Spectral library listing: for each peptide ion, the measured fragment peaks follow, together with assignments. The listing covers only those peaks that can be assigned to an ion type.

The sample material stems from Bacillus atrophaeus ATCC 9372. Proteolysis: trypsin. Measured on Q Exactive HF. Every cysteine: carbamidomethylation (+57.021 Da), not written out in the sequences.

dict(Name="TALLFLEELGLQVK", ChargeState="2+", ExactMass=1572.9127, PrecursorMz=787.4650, productMz=np.array([286.175, 1175.665, 1028.599, 173.092, 915.511, 544.345, 1288.743, 374.240, 145.097, 657.432, 399.259, 120.081, 487.321, 199.180, 246.181, 147.112, 261.159, 233.164, 528.316, 357.214, 299.171, 546.330, 227.175, 268.164, 371.264, 356.228, 917.505, 518.334, 129.102, 298.212, 130.086, 897.500, 1030.590, 412.255, 372.179, 381.248, 1401.828, 768.459, 659.415, 228.134, 185.128, 398.238, 899.471]), ab=np.array([100, 85, 78, 75, 66, 45, 30, 25, 23, 23, 21, 19, 17, 14, 14, 13, 13, 12, 12, 12, 12, 11, 11, 10, 10, 10, 9, 9, 8, 8, 7, 7, 7, 7, 6, 6, 6, 6, 5, 5, 4, 4, 4]), label=["b3", "y10", "y9", "b2", "y8", "y5", "y11", "y3", "a2", "y6", "b4", "imm. F", "y4", "internal LL-CO", "y2", "y1", "internal LF", "internal LF-CO", "b5-H2O", "y3-NH3", "internal GLQ", "b5", "internal LL", "b3-H2O", "a4", "y3-H2O", "b8", "a5", "y1-H2O", "internal ALL", "y1-NH3", "y8-H2O", "b9", "internal LGLQ", "internal LEE", "b4-H2O", "y12", "y7-H2O", "b6", "internal QV", "internal AL", "internal GLQV", "b8-H2O"])
Reliability: confident

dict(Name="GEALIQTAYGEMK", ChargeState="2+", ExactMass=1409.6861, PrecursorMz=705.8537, productMz=np.array([258.108, 927.423, 1040.507, 799.368, 187.071, 371.189, 910.400, 129.102, 696.846, 136.076, 343.197, 696.346, 698.319, 464.215, 909.414, 159.078, 147.113, 627.278, 278.154, 185.128, 1153.576, 456.284, 199.180, 102.055, 1022.498, 227.176, 130.086, 101.071, 1224.635]), ab=np.array([100, 56, 52, 45, 42, 42, 40, 36, 26, 25, 23, 22, 20, 18, 18, 18, 17, 14, 14, 11, 11, 11, 11, 10, 10, 9, 9, 9, 8]), label=["b3", "y8", "y9", "y7", "b2", "b4", "y8-NH3", "y1-H2O", "prec-H2O++", "imm. Y", "a4", "b7-NH3", "y6", "y4", "y8-H2O", "a2", "y1", "y5", "y2", "internal AL", "y10", "internal LIQT", "internal LI-CO", "imm. E", "y9-H2O", "internal LI", "y1-NH3", "imm. Q", "y11"])
Reliability: confident

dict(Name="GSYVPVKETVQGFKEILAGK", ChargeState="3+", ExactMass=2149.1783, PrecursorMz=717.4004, productMz=np.array([872.502, 290.113, 308.123, 774.444, 962.584, 204.134, 275.170, 379.196, 1090.618, 388.255, 823.973, 922.044, 1290.750, 407.193, 863.490, 1073.586, 1419.762, 630.377, 454.264, 615.026]), ab=np.array([100, 82, 47, 23, 17, 16, 15, 14, 12, 11, 9, 9, 9, 9, 8, 8, 7, 7, 7, 6]), label=["y16++", "b3-H2O", "b3", "y14++", "y9", "y2", "y3", "a4", "y10", "y4", "y15++", "y17++", "y12", "b4", "y16-H2O++", "y10-NH3", "y13", "y6", "internal PVKE", "y17+++"])
Reliability: confident

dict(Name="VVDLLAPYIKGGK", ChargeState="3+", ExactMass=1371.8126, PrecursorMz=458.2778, productMz=np.array([171.148, 762.449, 229.117, 381.730, 201.122, 129.102, 342.200, 833.483, 136.075, 199.143, 157.133, 502.333, 417.245, 185.127, 147.112, 261.124, 389.246, 946.555, 233.127, 261.155, 314.172, 130.087, 242.185]), ab=np.array([100, 100, 58, 54, 49, 47, 39, 38, 32, 28, 21, 19, 17, 16, 15, 14, 13, 13, 12, 12, 11, 10, 10]), label=["a2", "y7", "internal DL", "y7++", "internal DL-CO", "y1-H2O", "internal DLL", "y8", "imm. Y", "b2", "internal LA-CO", "y5", "y8++", "internal LA", "y1", "internal PY", "y4", "y9", "internal PY-CO", "y3", "b3", "y1-NH3", "internal IK"])
Reliability: confident

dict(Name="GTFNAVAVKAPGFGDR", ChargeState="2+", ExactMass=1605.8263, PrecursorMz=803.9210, productMz=np.array([1017.542, 847.442, 648.307, 719.346, 946.510, 1116.616, 120.081, 175.120, 491.223, 302.148, 288.133, 644.307, 262.118, 661.328, 1187.648, 474.199, 573.266, 760.396, 558.809, 572.283, 226.118, 590.295, 959.518, 333.154, 643.321]), ab=np.array([100, 66, 59, 54, 43, 40, 24, 22, 20, 19, 13, 13, 12, 11, 10, 9, 8, 8, 7, 7, 7, 7, 6, 6, 6]), label=["y10", "y8", "y6", "y7", "y9", "y11", "imm. F", "y1", "b5", "internal PGF", "b3-H2O", "b7-NH3", "internal FN", "b7", "y12", "b5-NH3", "b6-NH3", "b8", "y11++", "b6-H2O", "internal APG", "b6", "b10", "internal FNA", "b7-H2O"])
Reliability: confident